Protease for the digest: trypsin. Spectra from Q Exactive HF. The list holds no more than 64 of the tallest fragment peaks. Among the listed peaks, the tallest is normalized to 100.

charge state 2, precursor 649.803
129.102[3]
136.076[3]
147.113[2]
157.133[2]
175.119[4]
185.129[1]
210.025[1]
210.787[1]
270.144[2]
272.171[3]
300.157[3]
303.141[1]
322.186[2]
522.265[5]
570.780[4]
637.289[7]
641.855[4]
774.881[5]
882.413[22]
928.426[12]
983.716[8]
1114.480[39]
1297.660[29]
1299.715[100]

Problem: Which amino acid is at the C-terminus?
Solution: R, that is, arginine.

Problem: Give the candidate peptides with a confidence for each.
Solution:
1. AIDAYQDAEFR	99%

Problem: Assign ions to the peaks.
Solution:
136.08 → imm. Y
157.13 → a2
175.12 → y1
185.13 → b2
300.16 → b3
322.19 → y2
522.27 → y4
637.29 → y5
928.43 → y7
1114.48 → y9

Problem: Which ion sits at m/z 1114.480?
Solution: The signal at m/z 1114.480 is annotated y9: the last 9 residues (DAYQDAEFR), charge 1+.

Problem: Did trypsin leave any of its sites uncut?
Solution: No, none.

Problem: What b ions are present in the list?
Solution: b2 and b3.